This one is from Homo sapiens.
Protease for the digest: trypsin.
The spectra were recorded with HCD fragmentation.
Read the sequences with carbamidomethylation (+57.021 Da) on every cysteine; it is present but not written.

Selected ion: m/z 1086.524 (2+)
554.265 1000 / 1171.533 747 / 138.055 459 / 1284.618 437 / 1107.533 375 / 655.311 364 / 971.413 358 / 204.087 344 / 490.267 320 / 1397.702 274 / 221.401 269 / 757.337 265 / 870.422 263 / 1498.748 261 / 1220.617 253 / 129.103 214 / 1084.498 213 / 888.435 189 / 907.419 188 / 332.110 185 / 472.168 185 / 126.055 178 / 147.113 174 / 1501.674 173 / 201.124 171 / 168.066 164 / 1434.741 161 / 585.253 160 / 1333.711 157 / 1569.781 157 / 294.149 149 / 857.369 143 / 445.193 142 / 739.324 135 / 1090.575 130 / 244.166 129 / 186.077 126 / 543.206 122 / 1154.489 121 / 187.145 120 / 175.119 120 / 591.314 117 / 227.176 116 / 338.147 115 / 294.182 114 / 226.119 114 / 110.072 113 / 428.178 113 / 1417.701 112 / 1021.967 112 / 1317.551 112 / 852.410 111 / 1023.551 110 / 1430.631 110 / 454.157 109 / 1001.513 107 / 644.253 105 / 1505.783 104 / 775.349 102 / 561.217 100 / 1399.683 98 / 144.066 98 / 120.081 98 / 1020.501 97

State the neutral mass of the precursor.
2171.033 Da, obtained as 2 × (m/z − 1.00728).

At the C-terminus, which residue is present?
K, that is, lysine.

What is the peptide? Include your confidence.
1) LSEDSAATLLSINSDTPYM[+15.9949]K, probability 0.99

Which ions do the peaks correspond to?
554.265  y4
1171.533  y10
1284.618  y11
1107.533  y10-64
655.311  y5
971.413  y8
490.267  y4-64
1397.702  y12
757.337  b8-18
870.422  b9-18
1498.748  y13
1220.617  y11-64
129.103  y1-18
1084.498  y9
888.435  b9
907.419  y8-64
332.110  internal-SED
147.113  y1
201.124  b2
1434.741  y13-64
585.253  b6-18
1569.781  y14
294.149  y2
857.369  y7
445.193  b4
591.314  y5-64
227.176  internal-LL
1001.513  b10
1505.783  y14-64
775.349  b8
1020.501  y9-64

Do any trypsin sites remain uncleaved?
The peptide contains none.